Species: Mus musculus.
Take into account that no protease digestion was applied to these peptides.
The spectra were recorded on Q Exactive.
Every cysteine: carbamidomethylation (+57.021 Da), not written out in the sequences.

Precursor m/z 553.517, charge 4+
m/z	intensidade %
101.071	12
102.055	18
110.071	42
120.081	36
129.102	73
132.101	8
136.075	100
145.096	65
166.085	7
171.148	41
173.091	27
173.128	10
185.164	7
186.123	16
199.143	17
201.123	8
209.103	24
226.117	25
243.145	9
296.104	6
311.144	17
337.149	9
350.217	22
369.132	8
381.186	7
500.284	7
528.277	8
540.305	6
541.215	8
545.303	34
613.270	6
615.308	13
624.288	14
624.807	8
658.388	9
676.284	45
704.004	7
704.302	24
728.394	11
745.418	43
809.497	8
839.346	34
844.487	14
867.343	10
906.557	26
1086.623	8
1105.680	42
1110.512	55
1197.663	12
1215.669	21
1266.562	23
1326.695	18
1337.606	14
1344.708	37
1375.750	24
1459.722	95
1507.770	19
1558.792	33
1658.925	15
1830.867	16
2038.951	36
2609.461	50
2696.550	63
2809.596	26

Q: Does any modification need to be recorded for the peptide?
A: No reportable modification.

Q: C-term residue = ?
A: L/I, that is, leucine or isoleucine.

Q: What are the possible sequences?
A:
  TAAHCYYEENKVSLGKNNL (confidence 99%)

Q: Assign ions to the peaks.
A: immonium E (102.055) | immonium H (110.071) | y1 (132.101) | immonium Y (136.075) | a2 (145.096) | b2 (173.091) | b3-H2O (226.117) | internal AHC (369.132) | b4 (381.186) | y5-NH3 (528.277) | b5 (541.215) | y5 (545.303) | y6 (658.388) | y18+++ (704.004) | y7-NH3 (728.394) | y7 (745.418) | a7 (839.346) | y8 (844.487) | b7 (867.343) | y10 (1086.623) | y11-H2O (1197.663) | y11 (1215.669) | y12-H2O (1326.695) | y12 (1344.708) | y13 (1507.770) | y15 (1830.867) | y17 (2038.951)

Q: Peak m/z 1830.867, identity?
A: m/z 1830.867 is labelled y15, which refers to the last 15 residues (CYYEENKVSLGKNNL), charge 1+.

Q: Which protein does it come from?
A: Kallikrein 1-related peptidase b9 (Klk1b9, P15949), residues 62 to 80; the same sequence is also encoded elsewhere (other genes: 1).

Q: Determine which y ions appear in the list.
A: y1, y5, y6, y7, y8, y10, y11, y12, y13, y15, y17 and y18.

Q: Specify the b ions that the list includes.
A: b2, b4, b5 and b7.